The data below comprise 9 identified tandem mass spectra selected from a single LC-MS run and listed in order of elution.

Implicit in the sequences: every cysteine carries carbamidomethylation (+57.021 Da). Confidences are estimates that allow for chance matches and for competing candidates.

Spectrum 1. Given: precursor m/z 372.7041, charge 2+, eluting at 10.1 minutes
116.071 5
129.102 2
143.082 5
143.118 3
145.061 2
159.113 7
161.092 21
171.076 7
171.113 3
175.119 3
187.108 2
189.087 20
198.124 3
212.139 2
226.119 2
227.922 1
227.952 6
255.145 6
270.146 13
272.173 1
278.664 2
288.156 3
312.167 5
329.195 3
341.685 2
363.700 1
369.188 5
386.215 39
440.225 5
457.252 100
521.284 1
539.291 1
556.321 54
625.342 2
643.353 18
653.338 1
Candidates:
1) TSVAGGPR - 99%
Bond coverage: 7 of 7 | Measured neutral mass: 743.394 Da
Ion assignments:
457.25 y5
556.32 y6
386.22 y4
161.09 a2
189.09 b2
643.35 y7
270.15 b3-18
171.08 b2-18
159.11 internal SV-28
255.15 y2-17
312.17 y3-17
440.23 y5-17
369.19 y4-17
329.20 y3
288.16 b3
143.12 internal VA-28
171.11 internal VA
175.12 y1
625.34 y7-18
278.66 y6^2+
187.11 internal SV
272.17 y2
363.70 parent-18^2+
539.29 y6-17

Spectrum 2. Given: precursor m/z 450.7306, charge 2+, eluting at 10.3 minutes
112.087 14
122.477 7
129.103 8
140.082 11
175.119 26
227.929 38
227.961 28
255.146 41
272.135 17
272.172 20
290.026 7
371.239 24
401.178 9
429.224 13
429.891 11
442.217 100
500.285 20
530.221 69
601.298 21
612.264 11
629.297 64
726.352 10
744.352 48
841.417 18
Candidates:
1) RDEEVPR - 99%
Bond coverage: 6 of 6 | Measured neutral mass: 899.447 Da
Ion assignments:
442.22 parent-17^2+
530.22 b4
744.35 y6
255.15 y2-17
175.12 y1
371.24 y3
272.17 y2
500.29 y4
272.14 b2
112.09 imm. R-17
612.26 b5-17
401.18 b3

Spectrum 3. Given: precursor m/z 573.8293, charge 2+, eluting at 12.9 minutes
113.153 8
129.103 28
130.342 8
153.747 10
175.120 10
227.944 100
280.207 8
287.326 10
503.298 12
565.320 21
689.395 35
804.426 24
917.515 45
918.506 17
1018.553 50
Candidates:
1) KTLDSVAKER - 99%
Bond coverage: 6 of 9 | Measured neutral mass: 1145.644 Da
Ion assignments:
1018.55 y9
917.52 y8
689.40 y6
804.43 y7
565.32 parent-17^2+
503.30 y4
175.12 y1

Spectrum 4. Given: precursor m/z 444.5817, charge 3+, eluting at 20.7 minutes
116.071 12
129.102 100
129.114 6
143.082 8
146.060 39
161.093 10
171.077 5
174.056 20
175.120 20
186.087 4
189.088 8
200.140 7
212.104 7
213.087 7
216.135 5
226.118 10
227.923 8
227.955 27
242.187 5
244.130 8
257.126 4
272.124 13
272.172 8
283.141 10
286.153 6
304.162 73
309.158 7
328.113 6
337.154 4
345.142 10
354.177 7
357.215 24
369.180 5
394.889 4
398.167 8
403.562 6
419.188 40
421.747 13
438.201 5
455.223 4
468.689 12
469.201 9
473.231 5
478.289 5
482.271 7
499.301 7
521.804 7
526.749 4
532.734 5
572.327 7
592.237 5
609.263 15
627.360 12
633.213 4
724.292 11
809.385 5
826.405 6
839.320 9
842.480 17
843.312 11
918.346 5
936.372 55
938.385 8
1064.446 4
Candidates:
1) STTSISKQNLPR - 99%
Bond coverage: 8 of 11 | Measured neutral mass: 1330.723 Da
Ion assignments:
175.12 y1
842.48 y7
421.75 y7^2+
272.12 b3-18
627.36 y5
161.09 a2
272.17 y2
189.09 b2
482.27 y4-17
521.80 y9^2+
499.30 y4
572.33 y10^2+
129.11 imm. R
478.29 y8^2+
171.08 b2-18

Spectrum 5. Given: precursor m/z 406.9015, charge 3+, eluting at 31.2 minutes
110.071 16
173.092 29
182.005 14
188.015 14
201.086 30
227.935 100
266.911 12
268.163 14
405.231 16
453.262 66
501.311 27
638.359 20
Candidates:
1) AELPGIHPVASK - 90%
Bond coverage: 4 of 11 | Measured neutral mass: 1217.683 Da
Ion assignments:
453.26 y9^2+
201.09 b2
173.09 a2
501.31 y5
638.36 y6
110.07 imm. H
268.16 internal LPG

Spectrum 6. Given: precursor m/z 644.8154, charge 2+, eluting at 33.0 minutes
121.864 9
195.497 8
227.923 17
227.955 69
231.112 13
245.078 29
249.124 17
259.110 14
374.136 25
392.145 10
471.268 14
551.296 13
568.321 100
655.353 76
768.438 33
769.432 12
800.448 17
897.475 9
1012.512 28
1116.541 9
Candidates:
1) EFDELSPPAQR - 99%
Bond coverage: 6 of 10 | Measured neutral mass: 1287.616 Da
Ion assignments:
568.32 y5
655.35 y6
768.44 y7
245.08 internal DE
1012.51 y9
374.14 b3-18
249.12 a2
471.27 y4
259.11 b2-18
551.30 y5-17
392.15 b3
897.48 y8

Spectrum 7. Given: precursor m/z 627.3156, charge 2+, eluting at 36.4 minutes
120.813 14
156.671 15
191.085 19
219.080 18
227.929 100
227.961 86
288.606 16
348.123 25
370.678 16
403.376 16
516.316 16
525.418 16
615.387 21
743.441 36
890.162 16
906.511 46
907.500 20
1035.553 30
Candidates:
1) M(+15.99)AEYQVVELR - 99%
Bond coverage: 5 of 9 | Measured neutral mass: 1252.617 Da
Ion assignments:
906.51 y7
743.44 y6
1035.55 y8
348.12 b3
615.39 y5
191.09 a2
219.08 b2
516.32 y4

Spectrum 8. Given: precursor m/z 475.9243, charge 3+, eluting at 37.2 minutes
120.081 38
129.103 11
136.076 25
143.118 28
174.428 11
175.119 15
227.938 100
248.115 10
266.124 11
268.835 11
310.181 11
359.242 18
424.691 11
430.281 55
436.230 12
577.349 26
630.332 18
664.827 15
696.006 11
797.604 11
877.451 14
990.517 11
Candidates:
1) AVQHLGQDFAALR - 99%
Bond coverage: 6 of 12 | Measured neutral mass: 1424.751 Da
Ion assignments:
430.28 y4
120.08 imm. F
143.12 a2
577.35 y5
359.24 y3
175.12 y1
877.45 y8
436.23 b4
990.52 y9
266.12 internal QH

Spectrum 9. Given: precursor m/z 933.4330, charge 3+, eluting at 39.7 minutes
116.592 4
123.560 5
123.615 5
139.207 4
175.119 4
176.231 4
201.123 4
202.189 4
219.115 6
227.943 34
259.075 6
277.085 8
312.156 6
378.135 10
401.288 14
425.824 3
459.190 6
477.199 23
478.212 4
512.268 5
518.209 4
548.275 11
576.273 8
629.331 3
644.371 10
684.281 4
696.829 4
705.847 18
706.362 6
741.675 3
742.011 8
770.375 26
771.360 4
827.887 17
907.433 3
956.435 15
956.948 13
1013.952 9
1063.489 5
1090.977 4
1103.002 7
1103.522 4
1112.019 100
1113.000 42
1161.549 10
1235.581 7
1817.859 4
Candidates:
1) VTEM(+15.99)VPVDAADDEPGPERDDAGDLLR - 90%
Bond coverage: 12 of 25 | Measured neutral mass: 2797.277 Da
Ion assignments:
1112.02 y21^2+
770.38 y14^2+
477.20 b4
705.85 y13^2+
827.89 y15^2+
956.44 y18^2+
401.29 y3
548.28 a5
378.14 internal TEM(+15.99)
1161.55 y22^2+
644.37 y6
1013.95 y19^2+
576.27 b5
277.09 internal EM(+15.99)
1103.00 y21-18^2+
312.16 b3-18
459.19 b4-18
259.08 internal EM(+15.99)-18
1063.49 y20^2+
512.27 b5-64
175.12 y1
201.12 b2

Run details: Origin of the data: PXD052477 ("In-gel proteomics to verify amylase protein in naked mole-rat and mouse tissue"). Species listed for the study: Mus musculus and Heterocephalus glaber. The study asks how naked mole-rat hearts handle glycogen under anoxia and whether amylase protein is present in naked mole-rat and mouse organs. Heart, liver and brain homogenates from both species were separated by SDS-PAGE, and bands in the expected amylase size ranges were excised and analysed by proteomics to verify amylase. Tissue homogenized in RIPA, SDS-PAGE, gel bands (22-65 kDa) excised, reduced, alkylated, trypsin digested, StageTip cleanup; nanoLC C18 on Orbitrap Exploris 480 with FAIMS (-40/-60 V), DDA top 12. Sample conditions: extract: in-gel tryptic digest. The peptides come from proteins digested with trypsin. MS2 spectra: HCD, acquired on Orbitrap Exploris 480.